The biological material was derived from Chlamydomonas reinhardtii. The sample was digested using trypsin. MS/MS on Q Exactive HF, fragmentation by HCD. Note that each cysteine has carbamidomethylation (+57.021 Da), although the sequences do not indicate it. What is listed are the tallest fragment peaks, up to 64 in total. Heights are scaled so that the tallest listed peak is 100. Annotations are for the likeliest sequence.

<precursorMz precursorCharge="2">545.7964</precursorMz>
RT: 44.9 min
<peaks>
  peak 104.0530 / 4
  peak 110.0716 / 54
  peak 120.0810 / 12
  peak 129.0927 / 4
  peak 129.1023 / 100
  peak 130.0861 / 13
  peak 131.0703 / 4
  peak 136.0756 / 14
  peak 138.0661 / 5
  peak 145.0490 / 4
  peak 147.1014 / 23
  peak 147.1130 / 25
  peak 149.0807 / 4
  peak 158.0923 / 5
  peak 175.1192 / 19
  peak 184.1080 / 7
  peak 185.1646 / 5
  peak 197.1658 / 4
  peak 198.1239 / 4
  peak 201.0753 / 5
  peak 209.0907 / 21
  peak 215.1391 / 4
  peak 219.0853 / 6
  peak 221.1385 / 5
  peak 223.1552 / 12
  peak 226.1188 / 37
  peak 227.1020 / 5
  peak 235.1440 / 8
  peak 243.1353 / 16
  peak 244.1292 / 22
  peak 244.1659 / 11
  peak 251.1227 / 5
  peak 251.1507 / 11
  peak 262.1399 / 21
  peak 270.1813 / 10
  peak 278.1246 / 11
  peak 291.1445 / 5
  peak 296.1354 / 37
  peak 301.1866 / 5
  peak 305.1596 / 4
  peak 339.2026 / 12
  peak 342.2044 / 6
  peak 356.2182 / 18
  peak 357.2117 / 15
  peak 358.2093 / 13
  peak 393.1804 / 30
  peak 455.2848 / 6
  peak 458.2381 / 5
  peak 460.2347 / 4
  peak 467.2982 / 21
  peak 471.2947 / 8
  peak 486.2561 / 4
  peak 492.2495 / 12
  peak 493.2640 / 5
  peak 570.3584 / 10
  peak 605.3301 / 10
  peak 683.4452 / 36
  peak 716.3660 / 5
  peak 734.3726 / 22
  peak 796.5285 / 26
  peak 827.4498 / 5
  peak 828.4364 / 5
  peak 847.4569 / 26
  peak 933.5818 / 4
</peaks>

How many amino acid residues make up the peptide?
9 residues long.

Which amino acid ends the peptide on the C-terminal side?
Lysine, i.e. K.

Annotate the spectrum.
129.1023: y1-H2O, 226.1188: b2-H2O, 393.1804: y3, 847.4569: y7, 147.1130: y1, 244.1292: b2, 734.3726: y6, 262.1399: y2, 356.2182: internal LEL, 357.2117: b3, 130.0861: y1-NH3, 339.2026: b3-H2O, 492.2495: y4, 605.3301: y5, 342.2044: internal ELV, 455.2848: internal LELV, 227.1020: b2-NH3, 716.3660: y6-H2O, 486.2561: b4, 104.0530: immonium M

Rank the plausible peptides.
DKLELVMDK [secure, 99%]

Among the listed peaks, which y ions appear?
y1, y2, y3, y4, y5, y6 and y7.

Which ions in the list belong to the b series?
b2, b3 and b4.

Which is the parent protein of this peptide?
CBS domain-containing protein (CHLRE_12g528000v5, A8J5B8), residues 205 to 213 (other genes whose proteins hold it: 1).